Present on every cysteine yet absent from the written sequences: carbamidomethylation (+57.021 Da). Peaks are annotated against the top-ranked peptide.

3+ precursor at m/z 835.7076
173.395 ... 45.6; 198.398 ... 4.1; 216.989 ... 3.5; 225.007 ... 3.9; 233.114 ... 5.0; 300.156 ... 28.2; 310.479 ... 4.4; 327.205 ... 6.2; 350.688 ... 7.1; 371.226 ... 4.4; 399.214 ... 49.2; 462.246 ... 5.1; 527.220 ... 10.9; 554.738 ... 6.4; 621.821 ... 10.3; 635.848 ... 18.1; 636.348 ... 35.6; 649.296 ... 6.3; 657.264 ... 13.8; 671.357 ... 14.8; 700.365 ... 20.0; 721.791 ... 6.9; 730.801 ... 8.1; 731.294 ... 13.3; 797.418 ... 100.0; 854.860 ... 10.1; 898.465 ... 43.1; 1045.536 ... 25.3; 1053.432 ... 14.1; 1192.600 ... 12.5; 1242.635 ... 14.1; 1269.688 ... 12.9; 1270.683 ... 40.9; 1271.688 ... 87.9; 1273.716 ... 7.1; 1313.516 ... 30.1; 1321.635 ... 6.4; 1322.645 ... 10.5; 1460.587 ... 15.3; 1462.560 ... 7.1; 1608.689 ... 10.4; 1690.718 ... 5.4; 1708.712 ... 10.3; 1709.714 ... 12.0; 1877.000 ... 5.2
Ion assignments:
ion	m/z
y7	797.418
y7++	399.214
y8	898.465
b10	1313.516
int. LAD	300.156
y9	1045.536
y6	700.365
b11	1460.587
b8	1053.432
b10++	657.264
y10	1192.600
b13 13C	1709.714
b8++	527.220
b13	1708.712
b13++	854.860
b11++	730.801
y6++	350.688
b11-H2O++	721.791
y11	1321.635
b5	649.296
Call: TREFDQM[+15.9949]EMEFFTPPELADR (probable)
Chemical formula: C109H161N27O37S2
Calculated monoisotopic mass: 2504.0988 Da
Matched intensity: 53%
Cleavages seen: 8 of 19
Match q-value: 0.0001
Organism: Ferrimicrobium acidiphilum
Neutral mass: 2504.101 Da

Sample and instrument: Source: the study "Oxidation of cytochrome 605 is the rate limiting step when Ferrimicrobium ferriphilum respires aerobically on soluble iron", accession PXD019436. The sample analysed here came from Ferrimicrobium acidiphilum DSM 19497. Sample conditions: run type: fraction series; strain: DSM 19497; material: cells; fraction: basic reverse phase fraction 09. Enzyme used for proteolysis: trypsin. For these measurements the instrument was Orbitrap Fusion and fragmentation was done by HCD.